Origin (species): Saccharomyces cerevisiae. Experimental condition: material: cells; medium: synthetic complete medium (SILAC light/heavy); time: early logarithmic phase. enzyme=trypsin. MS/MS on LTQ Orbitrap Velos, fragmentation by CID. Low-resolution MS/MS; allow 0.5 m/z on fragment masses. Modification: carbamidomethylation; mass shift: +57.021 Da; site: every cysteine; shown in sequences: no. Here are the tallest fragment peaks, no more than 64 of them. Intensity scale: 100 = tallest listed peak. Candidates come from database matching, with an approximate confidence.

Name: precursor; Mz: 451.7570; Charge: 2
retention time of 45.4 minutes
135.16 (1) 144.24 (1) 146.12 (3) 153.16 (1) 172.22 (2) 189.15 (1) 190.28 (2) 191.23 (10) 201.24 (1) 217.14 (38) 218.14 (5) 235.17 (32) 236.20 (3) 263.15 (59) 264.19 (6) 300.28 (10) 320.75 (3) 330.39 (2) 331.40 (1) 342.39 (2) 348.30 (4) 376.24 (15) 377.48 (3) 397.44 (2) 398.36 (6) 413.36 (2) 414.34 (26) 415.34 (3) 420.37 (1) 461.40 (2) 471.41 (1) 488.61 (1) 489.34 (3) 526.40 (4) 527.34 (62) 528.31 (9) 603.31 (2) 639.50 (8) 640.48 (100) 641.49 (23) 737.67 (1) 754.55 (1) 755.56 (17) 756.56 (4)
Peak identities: y1 = 153.16; y2 = 300.28; y3 = 414.34; y4 = 527.34; y5 = 640.48; y5^2 = 320.75; y6 = 755.56; b2 = 263.15; b3 = 376.24; b4 = 489.34; b5 = 603.31; a2 = 235.17; a3 = 348.30; y3+i = 415.34; y4+i = 528.31; y5+i = 641.49; y6+i = 756.56
Sequence: FDILNFK[Label:13C(6)]
Match probability: 0.99
Modified residues: a heavy SILAC label on K7
Precursor error: -1.1 ppm
Source protein: Pleckstrin homology domain protein OPY1 (OPY1, P38271)
Protein positions: 98-104
Protein's organism: Saccharomyces cerevisiae
Order not shown by the fragments: none